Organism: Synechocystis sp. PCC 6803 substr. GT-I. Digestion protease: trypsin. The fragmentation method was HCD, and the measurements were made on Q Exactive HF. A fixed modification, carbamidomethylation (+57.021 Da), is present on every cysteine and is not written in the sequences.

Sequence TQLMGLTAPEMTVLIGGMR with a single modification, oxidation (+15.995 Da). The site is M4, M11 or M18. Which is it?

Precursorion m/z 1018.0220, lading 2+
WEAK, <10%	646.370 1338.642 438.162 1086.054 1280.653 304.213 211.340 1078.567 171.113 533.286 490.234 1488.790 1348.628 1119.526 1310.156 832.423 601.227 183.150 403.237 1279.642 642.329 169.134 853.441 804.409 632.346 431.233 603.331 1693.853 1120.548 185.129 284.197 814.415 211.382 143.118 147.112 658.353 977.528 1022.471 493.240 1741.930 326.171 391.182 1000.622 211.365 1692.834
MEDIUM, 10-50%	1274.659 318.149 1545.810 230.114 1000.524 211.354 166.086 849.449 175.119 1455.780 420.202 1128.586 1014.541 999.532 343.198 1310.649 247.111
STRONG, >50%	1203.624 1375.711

The modification is placed on M4, which gives TQLM[+15.9949]GLTAPEMTVLIGGMR. A modification at M4 accounts for y11 at 1203.624, y12 at 1274.659 and y13 at 1375.711, whereas one at M11 does not. A modification at M4 accounts for y11 at 1203.624, y12 at 1274.659 and y13 at 1375.711, whereas one at M18 does not.

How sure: 99%
Peak assignments: y1 at 175.119, y4 at 420.202, y5 at 533.286, y6 at 646.370, y9 at 977.528, y11 at 1203.624, y12 at 1274.659, y13 at 1375.711, y14 at 1488.790, y15 at 1545.810, y16 at 1692.834, b2 at 230.114, b3 at 343.198, b4 at 490.234, b8 at 832.423, y17-CH4SO at 1741.930, b3-NH3 at 326.171, b6-H2O at 642.329, b8-H2O at 814.415, internal-GL-CO at 143.118, internal-GL at 171.113, internal-LIG at 284.197, internal-LM[+15.9949]G at 318.149, internal-LM[+15.9949]GL at 431.233